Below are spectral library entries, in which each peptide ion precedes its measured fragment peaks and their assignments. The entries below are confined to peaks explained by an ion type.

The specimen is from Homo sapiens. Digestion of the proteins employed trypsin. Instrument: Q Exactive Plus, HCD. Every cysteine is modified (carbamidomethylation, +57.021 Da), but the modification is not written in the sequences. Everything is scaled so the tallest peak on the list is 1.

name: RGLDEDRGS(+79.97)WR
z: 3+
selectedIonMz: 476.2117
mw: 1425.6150
productMz: [102.0553, 112.0873, 157.1087, 158.0921, 159.0914, 175.1187, 214.1304, 322.1727, 361.1981, 379.6844, 425.2141, 442.2427, 443.5529, 444.2122, 450.2182, 484.7336, 487.2390, 543.2866, 571.2812, 586.7740, 587.2781, 686.3047]
intensity: [0.144, 0.173, 0.062, 0.109, 0.051, 0.397, 0.034, 0.189, 0.060, 0.248, 0.062, 0.276, 1.000, 0.363, 0.034, 0.040, 0.051, 0.034, 0.055, 0.115, 0.120, 0.061]
assignment: ["E immonium", "R-NH3 immonium", "y1-H2O", "y1-NH3", "W immonium", "y1", "b2", "y5-H3PO4++", "y2", "y6-H3PO4++", "b4-NH3", "b4", "precursor-H3PO4+++", "y7-H3PO4++", "b8++", "b9-H3PO4++", "y4-H3PO4", "a5", "b5", "y10-H3PO4++", "y10-H3PO4++ iso1", "b6"]
Confidence in the match: confident

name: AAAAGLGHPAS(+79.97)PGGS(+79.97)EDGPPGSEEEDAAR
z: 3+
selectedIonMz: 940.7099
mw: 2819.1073
productMz: [110.0717, 115.0868, 127.0867, 141.1022, 143.0814, 155.0815, 169.0972, 175.1188, 214.1185, 252.1335, 257.1609, 285.1557, 317.1931, 342.1766, 427.2643, 432.2160, 455.2589, 530.7316, 561.2613, 570.2518, 579.2570, 607.7672, 621.3437, 649.3427, 690.3051, 817.4261, 869.8672, 886.4547, 906.3787, 963.3989, 1037.3956, 1042.4423, 1060.4530, 1139.4902, 1157.5043, 1214.5294]
intensity: [0.150, 0.140, 0.121, 0.037, 0.257, 0.115, 0.134, 0.125, 0.295, 0.038, 0.052, 0.050, 0.196, 0.049, 0.041, 0.062, 0.055, 0.176, 0.095, 0.086, 1.000, 0.093, 0.082, 0.214, 0.116, 0.047, 0.069, 0.187, 0.131, 0.183, 0.037, 0.076, 0.648, 0.037, 0.170, 0.212]
assignment: ["H immonium", "a2", "internal-PG-CO", "internal-PA-CO", "b2", "internal-PG", "internal-PA", "y1", "b3", "internal-GPP", "a4", "b4", "y3", "b5", "a6", "y4", "b6", "y10++", "y5", "y11-H2O++", "y11++", "y12++", "a8", "b8", "y6", "b10", "y18-H3PO4++", "b11-H3PO4", "y8", "y9", "y21-H3PO4++", "y10-H2O", "y10", "y11-H2O", "y11", "y12"]
Confidence in the match: confident